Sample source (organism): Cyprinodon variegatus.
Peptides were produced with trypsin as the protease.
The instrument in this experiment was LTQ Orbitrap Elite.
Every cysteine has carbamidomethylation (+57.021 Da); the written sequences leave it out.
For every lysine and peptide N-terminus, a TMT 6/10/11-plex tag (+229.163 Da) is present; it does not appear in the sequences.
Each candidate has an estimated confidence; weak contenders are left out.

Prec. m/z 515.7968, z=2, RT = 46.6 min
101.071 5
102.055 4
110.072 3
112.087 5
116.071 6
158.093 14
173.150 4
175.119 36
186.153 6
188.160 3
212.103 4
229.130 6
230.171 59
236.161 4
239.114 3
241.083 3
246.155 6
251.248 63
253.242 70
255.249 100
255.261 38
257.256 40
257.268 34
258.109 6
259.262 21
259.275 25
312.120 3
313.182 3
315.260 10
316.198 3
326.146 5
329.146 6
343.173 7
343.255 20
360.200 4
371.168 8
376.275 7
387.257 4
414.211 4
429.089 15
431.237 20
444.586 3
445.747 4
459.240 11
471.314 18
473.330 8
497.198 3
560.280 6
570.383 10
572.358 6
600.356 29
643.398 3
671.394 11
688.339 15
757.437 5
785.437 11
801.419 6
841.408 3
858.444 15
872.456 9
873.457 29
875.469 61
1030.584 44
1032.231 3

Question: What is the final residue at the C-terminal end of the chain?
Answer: Arginine, written R.

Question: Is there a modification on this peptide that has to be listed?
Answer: No, none to report.

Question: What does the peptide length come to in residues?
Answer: Its length is 7 residues.

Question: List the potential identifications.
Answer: IQEANAR
Reliability: very strong

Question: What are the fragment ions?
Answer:
mz,ion
101.071,imm. Q
102.055,imm. E
112.087,imm. R-NH3
158.093,y1-NH3
175.119,y1
229.130,y2-NH3
230.171,cleaved tag
246.155,y2
315.260,a1
329.146,internal QEA
343.173,y3-NH3
343.255,b1
360.200,y3
414.211,y4-NH3
431.237,y4
471.314,b2
560.280,y5
572.358,a3
600.356,b3
643.398,a4
671.394,b4
688.339,y6
757.437,a5
785.437,b5
1030.584,p

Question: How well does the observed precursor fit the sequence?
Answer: The deviation from the calculated m/z of 515.7958 is +2.0 ppm.

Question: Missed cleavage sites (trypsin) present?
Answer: No, none.

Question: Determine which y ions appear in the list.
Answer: y1, y2, y3, y4, y5 and y6.

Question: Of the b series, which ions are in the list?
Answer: b1, b2, b3, b4 and b5.